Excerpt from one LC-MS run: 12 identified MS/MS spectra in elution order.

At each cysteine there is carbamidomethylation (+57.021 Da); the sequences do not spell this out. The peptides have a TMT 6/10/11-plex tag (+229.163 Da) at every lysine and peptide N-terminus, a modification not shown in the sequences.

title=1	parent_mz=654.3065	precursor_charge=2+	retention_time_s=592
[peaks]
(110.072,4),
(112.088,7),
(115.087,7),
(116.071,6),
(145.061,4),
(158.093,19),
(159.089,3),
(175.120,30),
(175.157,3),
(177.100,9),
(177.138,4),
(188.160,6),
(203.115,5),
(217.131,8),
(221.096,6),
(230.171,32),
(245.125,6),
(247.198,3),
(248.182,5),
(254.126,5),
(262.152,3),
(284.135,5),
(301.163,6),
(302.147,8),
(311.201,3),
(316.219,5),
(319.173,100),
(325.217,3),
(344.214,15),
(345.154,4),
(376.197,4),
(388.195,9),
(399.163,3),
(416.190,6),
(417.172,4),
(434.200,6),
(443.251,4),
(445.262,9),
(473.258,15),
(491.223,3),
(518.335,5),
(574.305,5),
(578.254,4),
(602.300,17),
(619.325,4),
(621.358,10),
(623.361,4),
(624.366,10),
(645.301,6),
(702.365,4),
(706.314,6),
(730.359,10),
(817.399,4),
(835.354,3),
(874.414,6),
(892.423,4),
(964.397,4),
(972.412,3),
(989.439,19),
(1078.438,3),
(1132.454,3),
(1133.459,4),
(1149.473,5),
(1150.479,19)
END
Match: NEEQSGDGSR (firm)
Mods: only the fixed ones
Theoretical neutral mass: 1306.5952 Da
Intensity explained: 67%
Backbone bonds with an ion: 9 of 9
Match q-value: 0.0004
Measured neutral mass: 1306.598 Da
Residues whose order the peaks leave open: none
Fragment ions: y3 319.173, cleaved tag 230.171, y1 175.120, b7 989.439, y1-NH3 158.093, b3 602.300, b2 473.258, b1 344.214, b4 730.359, a2 445.262, y3-NH3 302.147, R-NH3 immonium 112.088, y3-H2O 301.163, y7 706.314, y2-NH3 245.125, p-H2O++ 645.301, b6 874.414, y4-H2O 416.190, y4 434.200, a3 574.305, a1 316.219, y6 578.254, int(SG) 145.061, y9 964.397, b5 817.399, y4-NH3 417.172, a4 702.365, y5 491.223, y8 835.354, b7-NH3 972.412, y2 262.152

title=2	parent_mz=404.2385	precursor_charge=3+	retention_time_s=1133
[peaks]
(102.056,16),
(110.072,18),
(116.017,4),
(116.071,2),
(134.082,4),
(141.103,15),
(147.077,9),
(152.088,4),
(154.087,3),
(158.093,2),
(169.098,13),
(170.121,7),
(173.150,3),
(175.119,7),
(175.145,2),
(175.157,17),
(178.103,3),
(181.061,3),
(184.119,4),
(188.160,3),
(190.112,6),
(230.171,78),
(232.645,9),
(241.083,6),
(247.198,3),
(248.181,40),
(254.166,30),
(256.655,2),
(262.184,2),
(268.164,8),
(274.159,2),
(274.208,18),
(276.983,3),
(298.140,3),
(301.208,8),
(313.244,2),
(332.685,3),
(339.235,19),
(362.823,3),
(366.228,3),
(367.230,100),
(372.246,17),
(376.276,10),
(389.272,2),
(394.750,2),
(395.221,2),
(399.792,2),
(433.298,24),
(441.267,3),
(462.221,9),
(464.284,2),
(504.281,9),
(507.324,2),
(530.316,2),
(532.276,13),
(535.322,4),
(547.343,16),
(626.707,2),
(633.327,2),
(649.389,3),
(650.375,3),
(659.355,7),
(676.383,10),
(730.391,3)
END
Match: HPAENGK (firm)
Mods: only the fixed ones
Theoretical neutral mass: 1209.6872 Da
Intensity explained: 53%
Backbone bonds with an ion: 6 of 6
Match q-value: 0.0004
Measured neutral mass: 1209.694 Da
Residues whose order the peaks leave open: none
Fragment ions: b1 367.230, cleaved tag 230.171, y2 433.298, a1 339.235, H immonium 110.072, y3 547.343, E immonium 102.056, y4 676.383, y1 376.276, b2++ 232.645, b3++ 268.164, y4-NH3 659.355, b1++ 184.119, b3 535.322, b4++ 332.685, int(PAE) 298.140, y5-NH3 730.391, a3 507.324, b2 464.284, y3-NH3 530.316

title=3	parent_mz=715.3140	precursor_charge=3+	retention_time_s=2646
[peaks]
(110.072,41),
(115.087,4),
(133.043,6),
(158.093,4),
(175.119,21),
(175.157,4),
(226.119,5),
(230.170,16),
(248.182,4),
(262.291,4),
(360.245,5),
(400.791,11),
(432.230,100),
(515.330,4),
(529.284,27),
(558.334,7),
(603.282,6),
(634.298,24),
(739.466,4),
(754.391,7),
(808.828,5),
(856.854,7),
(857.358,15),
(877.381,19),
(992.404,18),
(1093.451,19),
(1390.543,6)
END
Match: SDPPQCHTDQDCLGER (good)
Mods: only the fixed ones
Theoretical neutral mass: 2142.9262 Da
Intensity explained: 82%
Backbone bonds with an ion: 8 of 15
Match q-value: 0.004
Measured neutral mass: 2142.920 Da
Residues whose order the peaks leave open: S1-D2, P4-Q5, C6-H7, Q10-D11, C12-E15
Fragment ions: b2 432.230, H immonium 110.072, b3 529.284, y5 634.298, y1 175.119, y7 877.381, y9 1093.451, y8 992.404, cleaved tag 230.170, b5 754.391, y14++ 856.854, C(cam) immonium 133.043, y11 1390.543, int(PQ) 226.119, y1-NH3 158.093

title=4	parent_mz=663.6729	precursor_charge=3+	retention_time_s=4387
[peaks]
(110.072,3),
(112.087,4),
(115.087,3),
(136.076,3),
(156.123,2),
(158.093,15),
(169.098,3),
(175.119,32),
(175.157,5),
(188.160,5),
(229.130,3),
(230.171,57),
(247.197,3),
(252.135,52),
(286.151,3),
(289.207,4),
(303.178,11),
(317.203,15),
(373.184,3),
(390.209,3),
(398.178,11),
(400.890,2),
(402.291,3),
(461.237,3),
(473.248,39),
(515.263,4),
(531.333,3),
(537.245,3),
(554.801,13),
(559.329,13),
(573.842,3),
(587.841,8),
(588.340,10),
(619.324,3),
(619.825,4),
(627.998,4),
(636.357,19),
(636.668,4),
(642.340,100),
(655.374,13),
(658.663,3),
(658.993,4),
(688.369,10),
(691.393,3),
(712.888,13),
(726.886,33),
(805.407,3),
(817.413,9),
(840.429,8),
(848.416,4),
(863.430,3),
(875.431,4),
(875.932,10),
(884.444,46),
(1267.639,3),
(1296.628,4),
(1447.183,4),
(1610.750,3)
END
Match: SLEEEKYDM[Oxidation]SGAR (firm)
Mods: oxidation on M9
Theoretical neutral mass: 1987.9927 Da
Intensity explained: 62%
Backbone bonds with an ion: 9 of 12
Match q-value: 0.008
Measured neutral mass: 1987.997 Da
Residues whose order the peaks leave open: L2-E3, Y7-D8, G11-A12
Fragment ions: p-CH4SO+++ 642.340, cleaved tag 230.171, y5-CH4SO 473.248, b8++ 726.886, y1 175.119, int(KYD) 636.357, y1-NH3 158.093, b1 317.203, b3 559.329, y3 303.178, b6++ isotope 588.340, b4 688.369, b5 817.413, b6++ 587.841, R-NH3 immonium 112.087, a1 289.207, y4-NH3 373.184, Y immonium 136.076, y5 537.245, a2 402.291, y4 390.209, b11-H2O++ 863.430, y3-NH3 286.151, y2-NH3 229.130, a3 531.333

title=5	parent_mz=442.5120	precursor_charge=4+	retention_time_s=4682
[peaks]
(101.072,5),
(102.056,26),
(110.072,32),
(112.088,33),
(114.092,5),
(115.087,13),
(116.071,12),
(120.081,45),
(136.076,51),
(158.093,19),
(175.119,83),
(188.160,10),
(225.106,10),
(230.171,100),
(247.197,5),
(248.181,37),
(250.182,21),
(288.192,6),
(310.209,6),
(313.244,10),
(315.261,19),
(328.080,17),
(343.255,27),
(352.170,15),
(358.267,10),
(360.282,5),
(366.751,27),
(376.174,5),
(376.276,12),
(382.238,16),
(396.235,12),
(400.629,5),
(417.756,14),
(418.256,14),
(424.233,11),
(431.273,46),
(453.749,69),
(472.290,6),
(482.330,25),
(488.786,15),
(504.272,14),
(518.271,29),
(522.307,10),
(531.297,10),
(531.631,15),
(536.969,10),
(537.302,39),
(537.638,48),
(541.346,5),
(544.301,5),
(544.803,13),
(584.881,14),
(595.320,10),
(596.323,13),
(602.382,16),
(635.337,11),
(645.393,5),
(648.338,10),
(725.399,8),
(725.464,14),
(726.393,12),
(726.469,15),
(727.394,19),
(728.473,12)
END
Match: IRYEDEISKR (firm)
Mods: only the fixed ones
Theoretical neutral mass: 1766.0092 Da
Intensity explained: 50%
Backbone bonds with an ion: 7 of 9
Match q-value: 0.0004
Measured neutral mass: 1766.019 Da
Residues whose order the peaks leave open: Y3-E4, S8-K9
Fragment ions: cleaved tag 230.171, y1 175.119, b5++ 453.749, Y immonium 136.076, y5++ 431.273, R-NH3 immonium 112.088, b6++ 518.271, y4++ 366.751, b1 343.255, E immonium 102.056, b2-NH3 482.330, b2++ 250.182, y1-NH3 158.093, a1 315.261, y3-NH3 602.382, y6++ 488.786, b4++ 396.235, y3++ 310.209, b3-NH3 645.393, y7-H2O++ 544.301

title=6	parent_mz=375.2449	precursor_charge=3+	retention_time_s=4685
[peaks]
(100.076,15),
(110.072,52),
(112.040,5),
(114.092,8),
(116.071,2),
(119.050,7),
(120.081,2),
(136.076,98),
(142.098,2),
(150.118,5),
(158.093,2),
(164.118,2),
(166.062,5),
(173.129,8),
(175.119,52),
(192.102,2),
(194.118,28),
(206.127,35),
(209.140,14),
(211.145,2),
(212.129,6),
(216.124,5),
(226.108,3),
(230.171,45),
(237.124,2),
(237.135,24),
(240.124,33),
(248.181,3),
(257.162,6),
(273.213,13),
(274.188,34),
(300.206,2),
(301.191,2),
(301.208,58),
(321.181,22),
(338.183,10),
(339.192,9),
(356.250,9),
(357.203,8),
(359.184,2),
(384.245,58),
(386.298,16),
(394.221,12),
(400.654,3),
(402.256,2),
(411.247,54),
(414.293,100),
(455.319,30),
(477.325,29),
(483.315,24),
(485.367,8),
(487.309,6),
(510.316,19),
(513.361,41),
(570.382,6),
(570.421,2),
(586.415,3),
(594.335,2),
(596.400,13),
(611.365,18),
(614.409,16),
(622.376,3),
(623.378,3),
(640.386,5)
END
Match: ALVTVHVR (firm)
Mods: only the fixed ones
Theoretical neutral mass: 1122.7076 Da
Intensity explained: 58%
Backbone bonds with an ion: 7 of 7
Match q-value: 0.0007
Measured neutral mass: 1122.713 Da
Residues whose order the peaks leave open: none
Fragment ions: b2 414.293, b1 301.208, y3 411.247, H immonium 110.072, y1 175.119, cleaved tag 230.171, b3 513.361, y3++ 206.127, y2 274.188, int(VH) 237.135, y4 510.316, y5 611.365, a2 386.298, b4 614.409, int(VH-CO) 209.140, a1 273.213, b4-H2O 596.400, y3-NH3 394.221, int(TVH) 338.183, a3 485.367, y2-NH3 257.162, a4 586.415, y1-NH3 158.093, y5-NH3 594.335

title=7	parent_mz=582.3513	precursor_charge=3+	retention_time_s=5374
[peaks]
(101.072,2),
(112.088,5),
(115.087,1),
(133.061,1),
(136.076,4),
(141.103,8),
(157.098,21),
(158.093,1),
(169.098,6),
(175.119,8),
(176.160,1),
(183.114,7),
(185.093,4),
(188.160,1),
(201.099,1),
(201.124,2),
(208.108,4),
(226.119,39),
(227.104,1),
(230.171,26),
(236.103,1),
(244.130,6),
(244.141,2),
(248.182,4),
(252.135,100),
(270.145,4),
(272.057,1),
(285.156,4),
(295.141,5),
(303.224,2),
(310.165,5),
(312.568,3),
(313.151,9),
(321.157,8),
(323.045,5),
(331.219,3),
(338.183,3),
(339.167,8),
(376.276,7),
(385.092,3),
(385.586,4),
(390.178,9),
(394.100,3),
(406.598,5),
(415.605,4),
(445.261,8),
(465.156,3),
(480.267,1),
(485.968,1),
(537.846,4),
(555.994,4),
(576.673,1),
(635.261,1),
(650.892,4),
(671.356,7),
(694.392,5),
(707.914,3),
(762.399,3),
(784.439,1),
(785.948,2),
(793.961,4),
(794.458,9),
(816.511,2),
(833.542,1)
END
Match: TNPEIQSTLRK (good)
Mods: only the fixed ones
Theoretical neutral mass: 1744.0249 Da
Intensity explained: 18%
Backbone bonds with an ion: 6 of 10
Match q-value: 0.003
Measured neutral mass: 1744.032 Da
Residues whose order the peaks leave open: P3-E4, S7-R10
Fragment ions: cleaved tag 230.171, b2 445.261, b4 671.356, y1 376.276, R-NH3 immonium 112.088, y9++ 650.892, y7++ 537.846, b1 331.219, y10++ 707.914, y5-NH3 816.511, a1 303.224, Q immonium 101.072, b5 784.439, y5 833.542, p-NH3+++ 576.673

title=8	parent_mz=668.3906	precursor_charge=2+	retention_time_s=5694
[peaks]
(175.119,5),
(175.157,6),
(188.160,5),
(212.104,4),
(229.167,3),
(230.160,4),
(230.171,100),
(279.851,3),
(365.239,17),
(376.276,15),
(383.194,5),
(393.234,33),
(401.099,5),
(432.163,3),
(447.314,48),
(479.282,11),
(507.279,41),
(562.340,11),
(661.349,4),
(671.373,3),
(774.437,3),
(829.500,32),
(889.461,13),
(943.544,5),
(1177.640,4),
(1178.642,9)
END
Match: YNPGLDAK (firm)
Mods: only the fixed ones
Theoretical neutral mass: 1334.7600 Da
Intensity explained: 87%
Backbone bonds with an ion: 6 of 7
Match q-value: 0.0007
Measured neutral mass: 1334.767 Da
Residues whose order the peaks leave open: P3-G4
Fragment ions: cleaved tag 230.171, y2 447.314, b2 507.279, b1 393.234, y6 829.500, a1 365.239, y1 376.276, b6 889.461, a2 479.282, y3 562.340, int(PGLD) 383.194, y7 943.544, b4 661.349, int(NP) 212.104, b5 774.437

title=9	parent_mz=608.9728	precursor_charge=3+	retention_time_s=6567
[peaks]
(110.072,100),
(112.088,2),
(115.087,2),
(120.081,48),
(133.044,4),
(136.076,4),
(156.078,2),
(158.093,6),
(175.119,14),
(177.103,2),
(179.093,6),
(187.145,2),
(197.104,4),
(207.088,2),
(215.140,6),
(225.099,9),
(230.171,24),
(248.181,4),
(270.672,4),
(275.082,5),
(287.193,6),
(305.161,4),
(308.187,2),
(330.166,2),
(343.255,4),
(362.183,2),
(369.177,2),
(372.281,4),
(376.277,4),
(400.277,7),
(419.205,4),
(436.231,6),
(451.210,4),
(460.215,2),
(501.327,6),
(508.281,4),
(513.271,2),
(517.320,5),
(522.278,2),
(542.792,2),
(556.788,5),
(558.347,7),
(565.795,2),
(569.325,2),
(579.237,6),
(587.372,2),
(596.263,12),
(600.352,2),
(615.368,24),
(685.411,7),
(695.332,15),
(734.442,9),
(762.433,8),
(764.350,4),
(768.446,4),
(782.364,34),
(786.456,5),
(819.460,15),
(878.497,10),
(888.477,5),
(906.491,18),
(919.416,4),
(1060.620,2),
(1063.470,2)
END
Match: GLTGGFGSHSVCGGFR (firm)
Mods: only the fixed ones
Theoretical neutral mass: 1823.8940 Da
Intensity explained: 87%
Backbone bonds with an ion: 13 of 15
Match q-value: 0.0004
Measured neutral mass: 1823.897 Da
Residues whose order the peaks leave open: G13-F15
Fragment ions: H immonium 110.072, F immonium 120.081, y7 782.364, b5 615.368, cleaved tag 230.171, b8 906.491, y6 695.332, b7 819.460, y1 175.119, y5 596.263, a8 878.497, a6 734.442, int(SH) 225.099, b6 762.433, b4 558.347, b2 400.277, y4 436.231, b3 501.327, y1-NH3 158.093, y5-NH3 579.237, int(LT) 215.140, b1 287.193, b8-H2O 888.477, b10-H2O++ 556.788, int(CGG) 275.082, y8-H2O++ 451.210, y4-NH3 419.205, int(SH-CO) 197.104, a2 372.281, y7-H2O 764.350, y2-NH3 305.161, y8 919.416, C(cam) immonium 133.044, int(SH-H2O) 207.088, a5 587.372, b9++ 522.278, y3-NH3 362.183, y8++ 460.215, y10 1063.470, R-NH3 immonium 112.088, b9-H2O++ 513.271, b10++ 565.795, int(LT-CO) 187.145

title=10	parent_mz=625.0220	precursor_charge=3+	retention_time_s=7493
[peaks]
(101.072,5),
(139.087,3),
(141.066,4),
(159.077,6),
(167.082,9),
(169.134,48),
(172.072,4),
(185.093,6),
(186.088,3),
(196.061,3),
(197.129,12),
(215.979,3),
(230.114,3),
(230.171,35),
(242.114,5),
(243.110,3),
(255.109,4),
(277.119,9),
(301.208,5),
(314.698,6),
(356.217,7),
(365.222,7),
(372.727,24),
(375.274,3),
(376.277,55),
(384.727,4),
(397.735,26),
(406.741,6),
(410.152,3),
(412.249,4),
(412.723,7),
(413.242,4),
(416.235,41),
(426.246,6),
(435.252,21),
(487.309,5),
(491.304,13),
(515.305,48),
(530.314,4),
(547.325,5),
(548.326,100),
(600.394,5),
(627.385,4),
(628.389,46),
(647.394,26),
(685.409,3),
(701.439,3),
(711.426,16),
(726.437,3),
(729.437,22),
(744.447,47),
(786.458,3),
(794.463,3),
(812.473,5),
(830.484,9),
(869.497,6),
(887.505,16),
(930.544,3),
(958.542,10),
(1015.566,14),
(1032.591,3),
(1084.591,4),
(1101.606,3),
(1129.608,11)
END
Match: ADVLTTGAGNPVGDK (firm)
Mods: only the fixed ones
Theoretical neutral mass: 1872.0358 Da
Intensity explained: 79%
Backbone bonds with an ion: 14 of 14
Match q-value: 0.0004
Measured neutral mass: 1872.044 Da
Residues whose order the peaks leave open: none
Fragment ions: y3 548.326, y1 376.277, b3 515.305, int(PV-CO) 169.134, y5 744.447, b4 628.389, b2 416.235, cleaved tag 230.171, y4 647.394, y5++ 372.727, b5 729.437, b7 887.505, b5-H2O 711.426, b9 1015.566, y2 491.304, int(PV) 197.129, b10 1129.608, b8 958.542, b6 830.484, int(TG) 159.077, b7-H2O 869.497, b6-H2O 812.473, b1 301.208, a3 487.309, a4 600.394, int(GN) 172.072, int(TG-H2O) 141.066, y3-H2O 530.314, int(AGN) 243.110, int(TGA) 230.114, a8 930.544, y5-H2O 726.437, int(GAG) 186.088, a10 1101.606, a5 701.439

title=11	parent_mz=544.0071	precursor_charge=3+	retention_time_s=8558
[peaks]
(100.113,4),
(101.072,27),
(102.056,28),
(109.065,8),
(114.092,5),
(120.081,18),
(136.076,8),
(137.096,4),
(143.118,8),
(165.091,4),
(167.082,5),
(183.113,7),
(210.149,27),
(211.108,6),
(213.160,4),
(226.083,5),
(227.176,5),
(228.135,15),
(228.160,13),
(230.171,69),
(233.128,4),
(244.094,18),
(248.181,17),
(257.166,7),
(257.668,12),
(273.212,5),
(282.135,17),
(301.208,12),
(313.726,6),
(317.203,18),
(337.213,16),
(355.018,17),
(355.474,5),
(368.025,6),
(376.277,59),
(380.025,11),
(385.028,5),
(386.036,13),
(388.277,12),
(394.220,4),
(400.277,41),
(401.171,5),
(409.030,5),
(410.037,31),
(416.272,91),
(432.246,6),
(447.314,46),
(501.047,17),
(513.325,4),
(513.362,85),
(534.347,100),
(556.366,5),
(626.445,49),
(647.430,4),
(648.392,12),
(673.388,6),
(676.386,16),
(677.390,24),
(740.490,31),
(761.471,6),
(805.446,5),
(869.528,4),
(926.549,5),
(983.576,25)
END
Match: AVLLNEGGLSAK (firm)
Mods: only the fixed ones
Theoretical neutral mass: 1628.9867 Da
Intensity explained: 53%
Backbone bonds with an ion: 11 of 11
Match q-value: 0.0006
Measured neutral mass: 1628.999 Da
Residues whose order the peaks leave open: none
Fragment ions: y3 534.347, b3 513.362, cleaved tag 230.171, y1 376.277, b4 626.445, y2 447.314, b2 400.277, b5 740.490, E immonium 102.056, b8 983.576, int(NE) 244.094, int(LN) 228.135, b1 301.208, y6 761.471, int(LL) 227.176, b7 926.549, a1 273.212, int(NE-H2O) 226.083, b6 869.528, int(VL) 213.160, y4 647.430

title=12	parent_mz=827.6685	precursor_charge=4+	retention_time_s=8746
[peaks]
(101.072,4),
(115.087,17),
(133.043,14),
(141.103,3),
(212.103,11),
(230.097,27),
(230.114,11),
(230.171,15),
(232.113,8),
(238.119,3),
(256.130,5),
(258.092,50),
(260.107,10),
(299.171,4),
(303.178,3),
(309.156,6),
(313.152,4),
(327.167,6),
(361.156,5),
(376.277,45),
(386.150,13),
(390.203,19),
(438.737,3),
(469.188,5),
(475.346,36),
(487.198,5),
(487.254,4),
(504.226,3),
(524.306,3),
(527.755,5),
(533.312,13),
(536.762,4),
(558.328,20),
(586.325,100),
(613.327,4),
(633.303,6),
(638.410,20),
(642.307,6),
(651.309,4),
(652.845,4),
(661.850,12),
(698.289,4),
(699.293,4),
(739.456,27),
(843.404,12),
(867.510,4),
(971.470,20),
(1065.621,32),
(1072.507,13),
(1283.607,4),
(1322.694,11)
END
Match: CPVPCQTQTVCVTGPAPCPTQTYVK (firm)
Mods: only the fixed ones
Theoretical neutral mass: 3306.6275 Da
Intensity explained: 89%
Backbone bonds with an ion: 14 of 24
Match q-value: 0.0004
Measured neutral mass: 3306.645 Da
Residues whose order the peaks leave open: P4-C5, Q8-A16, P19-T20
Fragment ions: b3 586.325, int(PC) 258.092, y1 376.277, y2 475.346, y7 1065.621, y4 739.456, int(PC-CO) 230.097, b6 971.470, y3 638.410, a3 558.328, b1 390.203, cleaved tag 230.171, C(cam) immonium 133.043, int(PCQ) 386.150, y7++ 533.312, b7 1072.507, y9++ 661.850, b5 843.404, y9 1322.694, int(QT) 230.114, int(QT-H2O) 212.103, int(VC) 260.107, int(VC-CO) 232.113, int(PTQ) 327.167, int(PTQ-H2O) 309.156, int(TVC) 361.156, int(TGP) 256.130, int(PCQT) 487.198, y8++ 613.327, y9-H2O++ 652.845, y5 867.510, b2 487.254, b9-H2O 1283.607, Q immonium 101.072, int(TGP-H2O) 238.119, y7-H2O++ 524.306

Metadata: Enzymatic digestion was performed using trypsin. The instrument in this experiment was Q Exactive HF.